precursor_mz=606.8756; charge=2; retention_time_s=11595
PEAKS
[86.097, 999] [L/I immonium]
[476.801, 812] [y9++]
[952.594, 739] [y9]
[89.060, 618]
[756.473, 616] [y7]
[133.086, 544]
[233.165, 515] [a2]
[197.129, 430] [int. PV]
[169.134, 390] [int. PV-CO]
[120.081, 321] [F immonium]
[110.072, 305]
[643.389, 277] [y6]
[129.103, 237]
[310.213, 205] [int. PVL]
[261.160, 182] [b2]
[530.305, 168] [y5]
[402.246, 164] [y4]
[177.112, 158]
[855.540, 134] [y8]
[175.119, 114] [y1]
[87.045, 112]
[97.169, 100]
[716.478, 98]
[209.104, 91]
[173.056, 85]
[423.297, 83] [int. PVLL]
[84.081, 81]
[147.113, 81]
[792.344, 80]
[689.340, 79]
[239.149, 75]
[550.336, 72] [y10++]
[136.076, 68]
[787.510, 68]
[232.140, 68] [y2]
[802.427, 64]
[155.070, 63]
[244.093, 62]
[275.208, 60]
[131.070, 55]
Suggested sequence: IFPVLLQGIGR
ID confidence: 0.99
Mods: none
Chemical formula: C58H97N15O13
Calculated monoisotopic mass: 1211.7390 Da
Precursor mass error: -2.0 ppm
Intensity explained: 66%
Cleavages seen: 9 of 10
Order not fixed by the main ion series: G8-I9

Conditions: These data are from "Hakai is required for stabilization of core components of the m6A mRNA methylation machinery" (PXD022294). Taxonomy: Drosophila melanogaster. Sample details: strain: S2R+; material: cells; genotype: control knockdown (lacZ dsRNA). Digest: trypsin. How were the spectra acquired? On Q Exactive Plus, using HCD.